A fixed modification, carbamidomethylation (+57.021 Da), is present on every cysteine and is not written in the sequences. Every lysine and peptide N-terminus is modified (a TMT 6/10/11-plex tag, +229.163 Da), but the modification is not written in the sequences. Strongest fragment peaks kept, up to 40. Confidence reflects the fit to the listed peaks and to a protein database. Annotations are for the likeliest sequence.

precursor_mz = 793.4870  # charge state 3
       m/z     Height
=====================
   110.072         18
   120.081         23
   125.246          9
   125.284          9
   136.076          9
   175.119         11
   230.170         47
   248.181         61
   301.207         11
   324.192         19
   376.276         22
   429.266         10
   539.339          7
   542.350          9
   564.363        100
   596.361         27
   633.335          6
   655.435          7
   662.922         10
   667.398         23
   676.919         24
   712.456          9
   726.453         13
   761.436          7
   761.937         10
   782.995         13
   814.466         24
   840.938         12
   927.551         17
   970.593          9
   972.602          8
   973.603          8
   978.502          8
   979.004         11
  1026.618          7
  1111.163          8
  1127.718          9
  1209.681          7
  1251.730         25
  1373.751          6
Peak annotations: 120.08 [imm. F]; 136.08 [imm. Y]; 230.17 [whole tag]; 301.21 [b1]; 376.28 [y1]; 429.27 [b2]; 539.34 [y2]; 542.35 [b3]; 564.36 [b6^2]; 596.36 [y3]; 655.44 [b4]; 667.40 [y4]; 676.92 [b8^2]; 726.45 [b9^2]; 783.00 [b10^2]; 814.47 [y5]; 927.55 [y6]; 1026.62 [y7]; 1127.72 [b6]; 1251.73 [y9]
Match: AQLLKDPQVLFAGYK
Conf.: high
Precursor mass error: +2.1 ppm; Matched intensity: 63%; Bond coverage: 12 of 14; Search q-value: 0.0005; From protein: DNA-directed RNA polymerase RBP11-like dimerisation domain-containing protein (polr2j, A0A8C5AH88); Residues: 48-62; Species: Gadus morhua; Precursor neutral mass: 2377.439 Da; Order taken from the database: K5-D6, P7-Q8

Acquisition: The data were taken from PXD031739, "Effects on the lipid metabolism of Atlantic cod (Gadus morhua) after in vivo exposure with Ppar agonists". The sample is from Gadus morhua. Experimental condition: material: liver. The digest was prepared with trypsin. Instrument and fragmentation method: Q Exactive, HCD.